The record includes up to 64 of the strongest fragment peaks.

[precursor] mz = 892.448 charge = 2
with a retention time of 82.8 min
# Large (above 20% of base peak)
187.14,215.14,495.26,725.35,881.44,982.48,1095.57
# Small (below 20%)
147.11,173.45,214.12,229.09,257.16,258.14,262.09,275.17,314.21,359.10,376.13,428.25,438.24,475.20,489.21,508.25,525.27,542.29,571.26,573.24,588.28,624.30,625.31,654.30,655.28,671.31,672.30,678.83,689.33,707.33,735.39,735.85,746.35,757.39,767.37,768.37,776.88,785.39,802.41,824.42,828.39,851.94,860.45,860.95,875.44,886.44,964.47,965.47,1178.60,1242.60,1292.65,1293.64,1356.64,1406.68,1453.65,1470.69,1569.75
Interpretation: TLVNNM[Oxidation]ITGVTEGYQK - 99%
Matched intensity: 88%
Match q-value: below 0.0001
Source protein: Large ribosomal subunit protein uL6 (rplF, C0CVH2)
Organism: [Clostridium] asparagiforme
Measured neutral mass: 1782.881 Da
Order taken from the database: T1-L2
Assignments:
ion	m/z
y1+ +K	147.11
y2+ +Q	275.17
y3+ +Y	438.24
y4+ +G	495.26
y5+ +E	624.30
y6+ +T	725.35
y7+ +V	824.42
y8+ +G	881.44
y9+ +T	982.48
y10+ +I	1095.57
y11+ +M[Oxidation]	1242.60
y12+ +N	1356.64
y12++	678.83
y13+ +N	1470.69
y13++	735.85
y14+ +V	1569.75
y14++	785.39
b2+ +TL	215.14
b3+ +V	314.21
b4+ +N	428.25
b5+ +N	542.29
b6+ +M[Oxidation]	689.33
b7+ +I	802.41
y2-H2O+	257.16
y2-NH3+	258.14
y6-H2O+	707.33
y9-H2O+	964.47
y9-NH3+	965.47
y11-CH4SO+	1178.60
y12-CH4SO+	1292.65
y13-CH4SO+	1406.68
y13-NH3+	1453.65
b5-NH3+	525.27
b6-H2O+	671.31
b6-NH3+	672.30
b8-NH3+	886.44
a2+	187.14
prec-CH4SO++	860.45
internal VN	214.12
internal NN	229.09
internal NM[Oxidation]	262.09
internal NNM[Oxidation]	376.13
internal VNNM[Oxidation]	475.20
internal NNM[Oxidation]I	489.21
prec-CH4SO++ iso1	860.95

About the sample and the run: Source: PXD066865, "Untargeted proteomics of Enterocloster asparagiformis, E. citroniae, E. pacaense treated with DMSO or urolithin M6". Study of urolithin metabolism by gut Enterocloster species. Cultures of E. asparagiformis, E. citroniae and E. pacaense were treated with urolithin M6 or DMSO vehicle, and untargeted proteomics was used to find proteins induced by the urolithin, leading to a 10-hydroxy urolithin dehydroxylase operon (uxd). Recorded for this sample: material: cell lysate; treatment: vehicle (DMSO); time: 4 h. The sample was digested using trypsin. What were the spectra measured on? Orbitrap Fusion.